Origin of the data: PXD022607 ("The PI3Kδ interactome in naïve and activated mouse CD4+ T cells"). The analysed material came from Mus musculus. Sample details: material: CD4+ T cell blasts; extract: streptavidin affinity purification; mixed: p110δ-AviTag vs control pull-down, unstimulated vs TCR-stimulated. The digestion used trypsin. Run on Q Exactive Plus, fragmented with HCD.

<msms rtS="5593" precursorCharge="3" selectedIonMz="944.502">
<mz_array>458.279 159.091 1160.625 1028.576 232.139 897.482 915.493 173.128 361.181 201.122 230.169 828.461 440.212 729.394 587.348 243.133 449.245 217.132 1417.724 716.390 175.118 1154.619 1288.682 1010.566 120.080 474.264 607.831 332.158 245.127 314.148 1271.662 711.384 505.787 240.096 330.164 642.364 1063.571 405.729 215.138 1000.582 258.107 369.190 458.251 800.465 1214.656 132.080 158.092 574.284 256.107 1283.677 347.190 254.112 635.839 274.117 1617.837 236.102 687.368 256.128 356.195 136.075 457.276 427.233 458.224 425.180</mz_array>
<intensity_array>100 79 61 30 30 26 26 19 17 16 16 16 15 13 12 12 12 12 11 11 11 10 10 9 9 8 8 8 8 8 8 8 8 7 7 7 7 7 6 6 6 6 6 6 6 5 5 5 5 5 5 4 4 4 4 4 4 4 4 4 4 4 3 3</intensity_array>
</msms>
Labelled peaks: immonium F at 120.08, y1-17 at 158.09, immonium W at 159.09, internal SL-28 at 173.13, y1 at 175.12, internal SL at 201.12, internal LE-28 at 215.14, internal PF-28 at 217.13, tag ion at 230.17, y2 at 232.14, internal EQ-18 at 240.10, internal LE at 243.13, internal PF at 245.13, internal WS-18 at 256.11, internal EQ at 258.11, internal WS at 274.12, internal PFS-18 at 314.15, internal SLE at 330.16, internal PFS at 332.16, b4-18^2 at 356.20, y3 at 361.18, b5-18^2 at 405.73, b6-18^2 at 449.25, internal SLEQ at 458.22, b6^2 at 458.25, b1 at 458.28, y4 at 474.26, b7-18^2 at 505.79, internal PFSIE at 574.28, y5 at 587.35, b8^2 at 607.83, y11-18^2 at 635.84, b3 at 642.36, internal PFSIEL at 687.37, b4-18 at 711.38, y6 at 716.39, b4 at 729.39, a5 at 800.47, b5 at 828.46, b6-18 at 897.48, b6 at 915.49, a7 at 1000.58, b7-18 at 1010.57, b7 at 1028.58, y9 at 1063.57, y10 at 1160.63, b8 at 1214.66, y11-17 at 1271.66, b9-18 at 1283.68, y11 at 1288.68, y12 at 1417.72, y14 at 1617.84
Sequence: [TMT6plex]-K[Succinyl]PSSVSLWSLEQPFSIELIEGR (highly likely)
Calculated mass: 2830.4956 Da; Intensity explained: 92%; Order not fixed by the main ion series: P2-S3, S9-L10, F14-I16